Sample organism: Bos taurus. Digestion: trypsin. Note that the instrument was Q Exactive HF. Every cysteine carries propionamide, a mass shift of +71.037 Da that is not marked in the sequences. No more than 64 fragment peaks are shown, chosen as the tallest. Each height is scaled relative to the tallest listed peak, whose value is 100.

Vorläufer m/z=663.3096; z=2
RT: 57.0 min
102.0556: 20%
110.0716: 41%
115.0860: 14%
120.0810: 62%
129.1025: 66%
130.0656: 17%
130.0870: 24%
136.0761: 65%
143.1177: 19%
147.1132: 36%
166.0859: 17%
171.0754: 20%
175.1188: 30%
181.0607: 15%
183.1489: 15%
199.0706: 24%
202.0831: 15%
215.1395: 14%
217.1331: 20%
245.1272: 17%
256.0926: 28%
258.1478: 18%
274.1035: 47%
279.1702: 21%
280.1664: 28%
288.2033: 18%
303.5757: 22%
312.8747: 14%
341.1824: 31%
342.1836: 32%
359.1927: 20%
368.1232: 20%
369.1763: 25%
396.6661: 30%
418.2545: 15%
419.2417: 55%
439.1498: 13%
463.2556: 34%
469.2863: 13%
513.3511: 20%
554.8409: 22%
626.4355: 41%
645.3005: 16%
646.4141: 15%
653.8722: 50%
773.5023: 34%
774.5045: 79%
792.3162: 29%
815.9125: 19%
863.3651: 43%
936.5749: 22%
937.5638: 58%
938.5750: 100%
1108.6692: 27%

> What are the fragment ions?
imm H (110.0716), imm F (120.0810), y1 (166.0859), y2 (279.1702), b3 (368.1232), b8(2+) (396.6661), b4 (439.1498), y4 (463.2556), b8 (792.3162), b9 (863.3651)

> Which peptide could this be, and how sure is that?
1. DHDAPGQAAPSLF [firm, 99%]

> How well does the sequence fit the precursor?
Calculation gives m/z 663.3097, hence an error of -0.1 ppm.